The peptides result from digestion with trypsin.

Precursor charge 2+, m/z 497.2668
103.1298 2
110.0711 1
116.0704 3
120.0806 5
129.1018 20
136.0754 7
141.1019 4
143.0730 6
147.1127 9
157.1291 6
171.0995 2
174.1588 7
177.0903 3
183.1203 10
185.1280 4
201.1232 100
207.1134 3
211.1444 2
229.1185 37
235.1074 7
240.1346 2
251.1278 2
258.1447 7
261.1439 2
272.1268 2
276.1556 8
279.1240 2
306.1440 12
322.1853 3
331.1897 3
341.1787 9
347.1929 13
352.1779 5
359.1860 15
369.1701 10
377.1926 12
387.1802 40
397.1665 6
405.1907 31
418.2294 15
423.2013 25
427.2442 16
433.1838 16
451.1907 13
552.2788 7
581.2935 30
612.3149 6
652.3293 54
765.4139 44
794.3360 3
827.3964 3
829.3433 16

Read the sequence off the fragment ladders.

In neutral form, the 2+ precursor at m/z 497.2668 has a mass of 992.519 Da.

Reading from the C-terminal end, the y series starts at water plus a proton (19.018):
y1 147.1127: +128.0949 = K
y2 276.1556: +129.0429 = E
y3 347.1929: +71.0373 = A
y4 418.2294: +71.0365 = A
y5 581.2935: +163.0641 = Y
y6 652.3293: +71.0358 = A
y7 765.4139: +113.0846 = L/I
Delta (MH+ - last y): 228.11 = tentatively D + L/I, or E + V, or M + P, order unknown

These steps get as far as (228.11 Da)LAYAAEK, leaving the gaps open. I and L are not distinguished.

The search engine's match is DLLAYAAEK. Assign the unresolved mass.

228.11 Da is DL, whose residues add up to 228.111.
The whole peptide comes to 992.518 Da, against 992.519 measured.

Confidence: 0.99
What each peak is: 201.1232 a2; 652.3293 y6; 765.4139 y7; 229.1185 b2; 581.2935 y5; 129.1018 y1-H2O; 418.2294 y4; 347.1929 y3; 306.1440 internal AYA; 147.1127 y1; 276.1556 y2; 235.1074 internal AY; 258.1447 y2-H2O; 136.0754 imm(Y); 185.1280 internal LA; 207.1134 internal AY-CO; 272.1268 internal AAE